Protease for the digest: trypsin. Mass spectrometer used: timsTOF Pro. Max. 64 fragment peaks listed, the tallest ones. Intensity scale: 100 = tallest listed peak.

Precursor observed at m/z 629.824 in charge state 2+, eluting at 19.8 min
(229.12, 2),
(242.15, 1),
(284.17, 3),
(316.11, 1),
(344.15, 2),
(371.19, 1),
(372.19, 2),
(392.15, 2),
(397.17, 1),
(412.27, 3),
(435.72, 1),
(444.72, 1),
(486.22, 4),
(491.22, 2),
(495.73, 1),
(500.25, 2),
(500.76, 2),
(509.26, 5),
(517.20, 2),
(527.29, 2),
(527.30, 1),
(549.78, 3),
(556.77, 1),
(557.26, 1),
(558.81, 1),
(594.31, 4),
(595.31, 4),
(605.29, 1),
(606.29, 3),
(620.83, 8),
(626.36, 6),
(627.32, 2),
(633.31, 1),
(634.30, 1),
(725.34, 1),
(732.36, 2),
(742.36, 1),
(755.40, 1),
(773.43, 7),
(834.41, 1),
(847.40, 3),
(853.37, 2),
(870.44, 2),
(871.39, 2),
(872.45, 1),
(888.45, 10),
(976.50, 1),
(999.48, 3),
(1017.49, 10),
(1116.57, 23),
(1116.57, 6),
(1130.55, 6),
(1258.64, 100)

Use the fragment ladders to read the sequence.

From precursor m/z 629.824 and charge 2+, the neutral mass comes to 1257.633 Da.

y series, C-terminal end first, starting from the mass of water plus a proton (19.018):
y2 284.17: +265.15 = a gap that fits H + K (order open)
y3 412.27: +128.10 = K
y4 527.29: +115.02 = D
y5 626.36: +99.07 = V
y6 773.43: +147.07 = F
y7 888.45: +115.02 = D
y8 1017.49: +129.04 = E
y9 1116.57: +99.08 = V
From the end of the y ladder to the whole peptide (MH+): 142.07 = possibly A + A

The b series is read from the N-terminus and starts from a proton (1.007):
b? 371.19: +370.18 = an unresolved gap
b? 486.22: +115.03 = D
b? 732.36: +246.14 = a gap that fits F + V (order open)
b? 847.40: +115.04 = D
From the last b ion up to MH+ less water: 393.23 = an unresolved gap

The steps fix <gap 142.07>VEDFVDK<gap 265.15>, where a mass stands for residues that they leave open.

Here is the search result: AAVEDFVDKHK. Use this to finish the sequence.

142.07 Da is AA, whose residues add up to 142.074.
265.15 Da is HK, whose residues add up to 265.154.
Its calculated mass is 1257.635 Da, and the precursor gives 1257.633.

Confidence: secure
Annotated peaks:
y2	284.17
y3	412.27
y4	527.29
y5	626.36
y6	773.43
y7	888.45
y7^2	444.72
y8	1017.49
y8^2	509.26
y9	1116.57
y10^2	594.31
b4	371.19
b5	486.22
b7	732.36
b8	847.40
b10^2	556.77
y7-H2O	870.44
y7-H2O^2	435.72
y8-H2O	999.48
y8-H2O^2	500.25
y9-H2O^2	549.78
p-H2O^2	620.83
p	1258.64
int VE	229.12
int EDF	392.15
int VEDF	491.22